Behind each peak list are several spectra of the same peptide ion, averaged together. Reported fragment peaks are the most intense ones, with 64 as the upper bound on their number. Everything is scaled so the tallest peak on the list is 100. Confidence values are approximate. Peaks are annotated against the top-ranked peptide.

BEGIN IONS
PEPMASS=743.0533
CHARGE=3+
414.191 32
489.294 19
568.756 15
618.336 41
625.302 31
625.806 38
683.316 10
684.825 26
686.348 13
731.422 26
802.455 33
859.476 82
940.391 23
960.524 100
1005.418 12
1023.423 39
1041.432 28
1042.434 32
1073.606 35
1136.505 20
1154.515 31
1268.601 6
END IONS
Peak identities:
489.294,y(4)+
618.336,y(5)+
731.422,y(6)+
802.455,y(7)+
859.476,y(8)+
960.524,y(9)+
1073.606,y(10)+
940.391,b(9)+
1041.432,b(10)+
1154.515,b(11)+
684.825,b(13)++
1023.423,b(10)-H2O+
1136.505,b(11)-H2O+
568.756,b(11)-H2O++
625.302,b(12)-H2O++
625.806,b(12)-H2O++ M+1
1042.434,b(10)+ M+1
Sequence: GGELTHDETTIITGALELTQK (good, 90%)
Molecular formula: C95H159N25O36
Calculated mass: 2226.1380 Da
Intensity explained: 89%

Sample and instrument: Species: Zea mays. MS2 fragmentation method: CID.